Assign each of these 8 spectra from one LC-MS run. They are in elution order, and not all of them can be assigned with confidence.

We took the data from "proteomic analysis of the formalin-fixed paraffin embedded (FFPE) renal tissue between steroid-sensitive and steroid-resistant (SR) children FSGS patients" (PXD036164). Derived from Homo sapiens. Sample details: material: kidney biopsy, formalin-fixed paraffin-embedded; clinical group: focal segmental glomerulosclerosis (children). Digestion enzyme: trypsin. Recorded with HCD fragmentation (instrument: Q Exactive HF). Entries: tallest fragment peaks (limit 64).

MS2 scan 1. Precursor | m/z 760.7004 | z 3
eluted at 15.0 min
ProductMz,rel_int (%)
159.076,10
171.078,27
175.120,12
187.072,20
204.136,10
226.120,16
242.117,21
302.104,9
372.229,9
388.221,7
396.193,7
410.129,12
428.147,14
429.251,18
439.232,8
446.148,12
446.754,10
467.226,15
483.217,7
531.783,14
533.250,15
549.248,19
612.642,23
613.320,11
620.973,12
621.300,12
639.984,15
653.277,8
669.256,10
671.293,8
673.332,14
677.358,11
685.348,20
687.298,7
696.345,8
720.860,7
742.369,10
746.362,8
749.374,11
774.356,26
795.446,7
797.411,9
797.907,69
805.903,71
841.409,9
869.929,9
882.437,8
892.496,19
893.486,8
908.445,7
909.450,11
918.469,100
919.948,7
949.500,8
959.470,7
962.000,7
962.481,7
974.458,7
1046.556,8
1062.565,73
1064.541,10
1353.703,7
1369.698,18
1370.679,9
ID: GENGSPGAP[+15.9949]GAP[+15.9949]GHP[+15.9949]GPP[+15.9949]GPVGPAGK 50% / GENGSP[+15.9949]GAPGAP[+15.9949]GHP[+15.9949]GPP[+15.9949]GPVGPAGK 15%
The site of the modification is ambiguous.
Ions assigned (first sequence): [(159.076, "a2"), (171.078, "int P[+15.9949]G"), (187.072, "b2"), (204.136, "y2"), (226.120, "int PGA"), (242.117, "int GSP"), (372.229, "y4"), (396.193, "int PGAP[+15.9949]G"), (428.147, "b5-NH3"), (429.251, "y5"), (446.754, "y10²⁺"), (467.226, "int PGAP[+15.9949]GA"), (531.783, "y12²⁺"), (549.248, "int P[+15.9949]GAP[+15.9949]GH"), (685.348, "y15²⁺"), (720.860, "y16²⁺"), (749.374, "y17²⁺"), (795.446, "y9"), (805.903, "y18²⁺"), (841.409, "y19²⁺"), (869.929, "y20²⁺"), (892.496, "y10"), (918.469, "y21²⁺"), (949.500, "y11"), (1062.565, "y12"), (1369.698, "y15")]

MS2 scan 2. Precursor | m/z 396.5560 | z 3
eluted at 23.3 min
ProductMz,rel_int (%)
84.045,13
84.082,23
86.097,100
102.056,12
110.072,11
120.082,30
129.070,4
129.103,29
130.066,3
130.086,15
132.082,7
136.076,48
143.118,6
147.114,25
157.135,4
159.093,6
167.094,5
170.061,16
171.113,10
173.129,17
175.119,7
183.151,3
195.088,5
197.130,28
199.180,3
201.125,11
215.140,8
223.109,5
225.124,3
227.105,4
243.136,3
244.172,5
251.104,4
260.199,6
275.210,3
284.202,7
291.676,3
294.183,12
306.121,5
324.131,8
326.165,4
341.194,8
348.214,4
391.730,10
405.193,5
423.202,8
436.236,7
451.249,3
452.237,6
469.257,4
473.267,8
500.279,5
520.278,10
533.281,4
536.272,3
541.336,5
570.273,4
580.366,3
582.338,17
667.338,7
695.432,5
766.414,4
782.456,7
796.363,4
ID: ELYSILQH[+57.0215]K 90%
Modifications: carbamidomethylation on H8
Formula: C54H86N14O16
Precursor error: +9.7 ppm
Bond coverage: 7 of 8
From protein: Glycerol-3-phosphate dehydrogenase [NAD(+)], cytoplasmic (GPD1, P21695)
Residues: 305-313
Ions assigned: [(84.045, "imm. E-H2O"), (84.082, "imm. K-NH3"), (86.097, "imm. L/I"), (102.056, "a1"), (110.072, "imm. H"), (129.103, "y1-H2O"), (130.086, "y1-NH3"), (136.076, "imm. Y"), (147.114, "y1"), (173.129, "int SI-CO"), (201.125, "int SI"), (215.140, "a2"), (223.109, "int YS-CO"), (225.124, "b2-H2O"), (243.136, "b2"), (251.104, "int YS"), (291.676, "y4²⁺"), (341.194, "y2"), (348.214, "y5²⁺"), (391.730, "y6²⁺"), (436.236, "int LQH[+57.0215]"), (469.257, "y3"), (473.267, "y7²⁺"), (582.338, "y4"), (695.432, "y5"), (782.456, "y6")]

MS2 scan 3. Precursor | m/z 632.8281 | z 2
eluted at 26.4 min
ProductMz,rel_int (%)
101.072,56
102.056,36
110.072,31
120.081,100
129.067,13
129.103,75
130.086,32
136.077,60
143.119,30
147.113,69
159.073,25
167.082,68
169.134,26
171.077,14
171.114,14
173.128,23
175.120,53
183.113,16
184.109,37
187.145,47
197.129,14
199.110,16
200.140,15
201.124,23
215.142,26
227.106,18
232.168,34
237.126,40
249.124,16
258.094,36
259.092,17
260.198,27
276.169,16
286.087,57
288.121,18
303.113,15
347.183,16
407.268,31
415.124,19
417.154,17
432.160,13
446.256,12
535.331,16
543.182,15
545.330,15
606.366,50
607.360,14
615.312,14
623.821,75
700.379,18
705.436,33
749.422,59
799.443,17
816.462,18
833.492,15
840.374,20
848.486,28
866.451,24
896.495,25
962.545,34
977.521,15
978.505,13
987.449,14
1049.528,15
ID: no confident match

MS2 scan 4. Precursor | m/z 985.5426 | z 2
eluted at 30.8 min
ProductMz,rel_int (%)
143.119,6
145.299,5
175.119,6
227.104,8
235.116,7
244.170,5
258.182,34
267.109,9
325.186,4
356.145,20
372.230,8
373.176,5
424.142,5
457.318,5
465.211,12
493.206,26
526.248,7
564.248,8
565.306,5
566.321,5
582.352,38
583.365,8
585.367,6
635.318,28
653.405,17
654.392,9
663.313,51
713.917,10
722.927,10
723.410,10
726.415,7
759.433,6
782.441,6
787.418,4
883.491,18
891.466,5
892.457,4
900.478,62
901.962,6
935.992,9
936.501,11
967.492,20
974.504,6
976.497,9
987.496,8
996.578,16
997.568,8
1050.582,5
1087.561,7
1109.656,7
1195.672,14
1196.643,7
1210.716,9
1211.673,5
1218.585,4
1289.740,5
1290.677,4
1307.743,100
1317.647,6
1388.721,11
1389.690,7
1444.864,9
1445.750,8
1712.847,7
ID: no peptide assigned

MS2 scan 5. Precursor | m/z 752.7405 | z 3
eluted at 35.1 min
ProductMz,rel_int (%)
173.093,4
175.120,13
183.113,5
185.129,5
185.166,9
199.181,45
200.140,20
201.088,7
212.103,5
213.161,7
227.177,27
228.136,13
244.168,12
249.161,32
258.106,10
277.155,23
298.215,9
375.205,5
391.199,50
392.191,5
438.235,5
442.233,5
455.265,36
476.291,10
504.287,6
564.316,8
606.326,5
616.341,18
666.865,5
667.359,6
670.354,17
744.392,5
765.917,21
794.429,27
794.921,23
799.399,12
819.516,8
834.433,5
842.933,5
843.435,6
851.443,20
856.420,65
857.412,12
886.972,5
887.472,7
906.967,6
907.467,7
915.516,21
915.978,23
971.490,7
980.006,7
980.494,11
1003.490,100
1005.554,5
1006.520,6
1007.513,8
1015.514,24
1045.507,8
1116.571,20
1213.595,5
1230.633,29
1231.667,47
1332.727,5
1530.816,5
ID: IIAEGANGPTTPEADK[+14.0157]IFLER 85%
Modifications: methylation on K16
Formula: C100H162N26O33
Precursor error: +8.8 ppm
Bond coverage: 11 of 20
Ions assigned: [(175.120, "y1"), (199.181, "a2"), (227.177, "b2"), (298.215, "b3"), (564.316, "y4"), (616.341, "y10²⁺"), (666.865, "y11²⁺"), (765.917, "y13²⁺"), (794.429, "y14²⁺"), (819.516, "y6"), (842.933, "y15-NH3²⁺"), (843.435, "y15-NH3²⁺ 13C"), (851.443, "y15²⁺"), (886.972, "y16²⁺"), (887.472, "y16²⁺ 13C"), (906.967, "y17-NH3²⁺"), (907.467, "b10-NH3"), (971.490, "y18-NH3²⁺"), (980.006, "y18²⁺"), (1006.520, "y19-H2O²⁺"), (1007.513, "b11-H2O"), (1015.514, "y19²⁺"), (1231.667, "y10"), (1332.727, "y11"), (1530.816, "y13")]

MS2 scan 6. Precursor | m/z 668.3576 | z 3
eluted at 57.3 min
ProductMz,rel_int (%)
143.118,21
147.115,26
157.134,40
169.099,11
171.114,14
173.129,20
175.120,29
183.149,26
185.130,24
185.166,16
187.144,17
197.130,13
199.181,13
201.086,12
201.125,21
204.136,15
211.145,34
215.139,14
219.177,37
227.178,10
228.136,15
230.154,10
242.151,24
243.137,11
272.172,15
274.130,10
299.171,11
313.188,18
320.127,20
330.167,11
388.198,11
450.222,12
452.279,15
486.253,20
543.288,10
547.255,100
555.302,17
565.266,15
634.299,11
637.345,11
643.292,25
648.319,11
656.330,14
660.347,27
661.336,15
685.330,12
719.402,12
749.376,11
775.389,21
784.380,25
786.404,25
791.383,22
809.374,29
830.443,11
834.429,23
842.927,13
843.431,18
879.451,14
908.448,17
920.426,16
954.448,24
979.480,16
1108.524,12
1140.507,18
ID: AIGAVPLIQGEYMIPC[+57.0215]E[+14.0157]K 75% / AIGAVPLIQGEYMIPC[+57.0215]EK[+14.0157] 15%
The site of the modification is ambiguous.
From protein: Cathepsin D (CTSD, P07339)
Residues: 314-331
Ions assigned (first sequence): [(147.115, "y1"), (157.134, "a2"), (185.130, "b2"), (228.136, "int GAV"), (242.151, "b3"), (274.130, "y4²⁺"), (299.171, "int IQG"), (313.188, "b4"), (547.255, "y4"), (660.347, "y5"), (791.383, "y6"), (954.448, "y7"), (1140.507, "y9")]

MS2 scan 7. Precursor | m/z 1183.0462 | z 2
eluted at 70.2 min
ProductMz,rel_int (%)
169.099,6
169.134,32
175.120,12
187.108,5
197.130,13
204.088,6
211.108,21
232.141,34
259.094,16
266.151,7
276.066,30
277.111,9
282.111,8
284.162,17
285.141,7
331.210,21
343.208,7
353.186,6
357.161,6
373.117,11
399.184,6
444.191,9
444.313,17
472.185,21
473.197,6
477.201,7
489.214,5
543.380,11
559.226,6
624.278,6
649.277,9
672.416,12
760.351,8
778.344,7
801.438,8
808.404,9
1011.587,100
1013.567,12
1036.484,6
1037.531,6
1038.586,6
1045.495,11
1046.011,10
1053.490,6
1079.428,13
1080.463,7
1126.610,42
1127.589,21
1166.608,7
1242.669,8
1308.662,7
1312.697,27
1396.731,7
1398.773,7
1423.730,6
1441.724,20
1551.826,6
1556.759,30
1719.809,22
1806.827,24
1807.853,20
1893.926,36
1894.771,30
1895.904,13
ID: DC[+57.0215]PVSSYN[+0.9840]EWDPLEEVIVGR 99%
Modifications: carbamidomethylation on C2 and deamidation on N8
Formula: C103H153N25O37S
Precursor error: +8.4 ppm
Bond coverage: 15 of 19
From protein: Glycine amidinotransferase, mitochondrial (GATM, P50440)
Residues: 63-82
Ions assigned: [(169.099, "int VS-H2O"), (169.134, "int PV-CO"), (175.120, "y1"), (187.108, "int VS"), (197.130, "int PV"), (232.141, "y2"), (259.094, "int EE"), (266.151, "int PVS-H2O"), (276.066, "b2"), (284.162, "int PVS"), (331.210, "y3"), (357.161, "int C[+57.0215]PV"), (373.117, "b3"), (444.191, "a4"), (472.185, "b4"), (559.226, "b5"), (672.416, "y6"), (801.438, "y7"), (1011.587, "y9"), (1036.484, "y18-H2O²⁺"), (1045.495, "y18²⁺"), (1126.610, "y10"), (1312.697, "y11"), (1423.730, "y12-H2O"), (1441.724, "y12"), (1556.759, "y13"), (1719.809, "y14"), (1806.827, "y15")]

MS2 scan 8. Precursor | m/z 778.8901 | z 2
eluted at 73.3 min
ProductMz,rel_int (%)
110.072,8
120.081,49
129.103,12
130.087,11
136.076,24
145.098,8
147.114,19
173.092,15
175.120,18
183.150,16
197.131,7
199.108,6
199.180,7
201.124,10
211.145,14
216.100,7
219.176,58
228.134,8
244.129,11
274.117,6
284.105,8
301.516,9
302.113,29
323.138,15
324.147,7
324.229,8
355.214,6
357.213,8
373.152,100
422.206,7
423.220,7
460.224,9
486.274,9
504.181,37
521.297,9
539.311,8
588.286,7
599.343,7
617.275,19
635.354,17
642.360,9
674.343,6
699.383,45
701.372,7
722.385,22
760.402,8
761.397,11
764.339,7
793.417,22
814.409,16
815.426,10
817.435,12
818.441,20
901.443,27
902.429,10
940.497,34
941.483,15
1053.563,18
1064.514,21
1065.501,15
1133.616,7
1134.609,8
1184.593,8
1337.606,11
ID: [+27.9949]-SWAMLFASGGFQVK 85%
Modifications: formylation on the N-terminus
Formula: C73H105N17O19S
Precursor error: +10.5 ppm
Bond coverage: 8 of 13
From protein: Lambda-crystallin homolog (CRYL1, Q9Y2S2)
Residues: 20-33
Ions assigned: [(120.081, "imm. F"), (129.103, "y1-H2O"), (130.087, "y1-NH3"), (147.114, "y1"), (216.100, "int ASG"), (274.117, "a2"), (284.105, "b2-H2O"), (302.113, "b2"), (357.213, "y3-NH3"), (373.152, "b3"), (617.275, "b5"), (635.354, "y6"), (722.385, "y7"), (764.339, "b6"), (793.417, "y8"), (940.497, "y9"), (1053.563, "y10"), (1184.593, "y11")]